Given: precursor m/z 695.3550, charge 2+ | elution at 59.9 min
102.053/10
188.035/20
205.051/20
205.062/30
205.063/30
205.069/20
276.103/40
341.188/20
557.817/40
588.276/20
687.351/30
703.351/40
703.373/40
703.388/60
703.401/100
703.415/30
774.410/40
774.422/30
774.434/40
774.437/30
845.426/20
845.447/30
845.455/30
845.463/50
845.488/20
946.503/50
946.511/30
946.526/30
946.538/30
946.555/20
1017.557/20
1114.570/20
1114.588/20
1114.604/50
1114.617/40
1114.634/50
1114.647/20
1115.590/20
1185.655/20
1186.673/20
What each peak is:
y6	703.39
y7	774.42
y8	845.46
y9	946.51
y10	1017.56
y11	1114.60
y12	1185.66
b2	205.06
b3	276.10
Candidate sequences:
1. GM(+15.99)APATAAPFNGLR (99%)
Modified residues: oxidation on M2 | Formula: C60H96N18O18S | Mass error: +6.0 ppm | Cleavages seen: 7 of 13 | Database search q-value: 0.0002 | From protein: Uncharacterized protein (CHLRE_02g079800v5, A0A2K3E0I6) | Location: 130-143 | Measured neutral mass: 1388.695 Da | Order taken from the database: G1-M2, P9-R14

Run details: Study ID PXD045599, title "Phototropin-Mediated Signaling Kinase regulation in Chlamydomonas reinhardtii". The sample was prepared from Chlamydomonas reinhardtii. Phosphoproteomics of Chlamydomonas reinhardtii wild type and phototropin mutant cells to find kinases in the phototropin signaling pathway. Cells were dark acclimated and then exposed to blue light. Proteolysis: trypsin. The measurements were made on TripleTOF 5600.